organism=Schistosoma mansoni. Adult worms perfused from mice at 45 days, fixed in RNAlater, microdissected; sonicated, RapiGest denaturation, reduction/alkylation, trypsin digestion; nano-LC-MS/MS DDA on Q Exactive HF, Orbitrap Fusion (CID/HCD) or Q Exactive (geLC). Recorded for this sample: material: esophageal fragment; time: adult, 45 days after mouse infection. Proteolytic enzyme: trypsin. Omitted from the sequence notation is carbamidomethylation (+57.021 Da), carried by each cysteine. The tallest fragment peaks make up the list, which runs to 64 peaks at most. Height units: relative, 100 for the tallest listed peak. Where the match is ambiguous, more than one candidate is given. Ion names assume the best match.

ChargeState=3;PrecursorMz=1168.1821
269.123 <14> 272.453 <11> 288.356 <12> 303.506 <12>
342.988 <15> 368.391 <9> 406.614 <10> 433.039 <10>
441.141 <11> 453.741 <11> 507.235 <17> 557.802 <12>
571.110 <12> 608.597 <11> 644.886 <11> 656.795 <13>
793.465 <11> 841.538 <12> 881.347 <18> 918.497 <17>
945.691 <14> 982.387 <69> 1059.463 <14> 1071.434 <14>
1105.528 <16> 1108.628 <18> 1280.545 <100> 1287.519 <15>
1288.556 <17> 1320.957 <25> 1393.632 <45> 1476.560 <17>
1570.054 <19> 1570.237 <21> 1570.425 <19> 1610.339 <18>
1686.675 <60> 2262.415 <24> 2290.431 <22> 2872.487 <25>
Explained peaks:
y4: 507.235
y8: 881.347
y12: 1287.519
y16: 1686.675
b9: 982.387
b12 +INA: 1280.545
b13 +I: 1393.632
PNG internal: 269.123
Peptide candidates:
- (-17.03)-QTFPGHESDINAIIYFPNGMSFATGSDDATCR (prob. 60%)